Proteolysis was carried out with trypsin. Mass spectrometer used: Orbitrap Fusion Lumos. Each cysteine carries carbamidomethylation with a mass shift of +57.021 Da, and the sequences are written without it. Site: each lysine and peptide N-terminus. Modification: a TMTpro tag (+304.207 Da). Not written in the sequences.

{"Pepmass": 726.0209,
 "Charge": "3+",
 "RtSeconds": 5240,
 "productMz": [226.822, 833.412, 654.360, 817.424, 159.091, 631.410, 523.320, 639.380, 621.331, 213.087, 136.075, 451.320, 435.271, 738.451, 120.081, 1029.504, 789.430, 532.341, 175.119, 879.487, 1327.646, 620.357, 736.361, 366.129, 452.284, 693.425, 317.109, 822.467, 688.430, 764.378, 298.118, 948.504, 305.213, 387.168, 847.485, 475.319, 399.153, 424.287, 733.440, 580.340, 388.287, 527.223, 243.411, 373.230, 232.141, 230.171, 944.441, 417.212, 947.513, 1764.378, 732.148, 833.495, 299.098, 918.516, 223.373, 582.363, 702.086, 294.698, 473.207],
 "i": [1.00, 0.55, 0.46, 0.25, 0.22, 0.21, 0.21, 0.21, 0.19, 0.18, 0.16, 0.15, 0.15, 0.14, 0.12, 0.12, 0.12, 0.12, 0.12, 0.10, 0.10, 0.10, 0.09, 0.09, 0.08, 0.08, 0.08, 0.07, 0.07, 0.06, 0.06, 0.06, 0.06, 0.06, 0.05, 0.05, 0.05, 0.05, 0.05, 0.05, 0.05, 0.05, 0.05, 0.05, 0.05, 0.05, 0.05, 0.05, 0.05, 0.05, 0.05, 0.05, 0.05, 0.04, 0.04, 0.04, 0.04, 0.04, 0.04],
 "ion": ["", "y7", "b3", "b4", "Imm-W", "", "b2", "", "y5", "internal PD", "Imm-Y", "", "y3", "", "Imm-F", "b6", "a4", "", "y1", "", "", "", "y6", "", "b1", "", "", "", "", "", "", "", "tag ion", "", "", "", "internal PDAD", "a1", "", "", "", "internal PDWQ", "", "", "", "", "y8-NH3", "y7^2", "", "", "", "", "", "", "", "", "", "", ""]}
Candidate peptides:
#1 FAMYPDWQPDADFIR [very high]
Modified residues: only the fixed ones | Calculated monoisotopic mass: 2175.0420 Da | Matched intensity: 47% | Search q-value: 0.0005
Probably co-isolated: QFIEGFEDGIVGMK [z=3] - y1 451.320 | b2 580.340 | y2 582.363 | y3 639.380 | b3 693.425 | y4 738.451 | b4 822.467 | b5 879.487 | b9 1327.646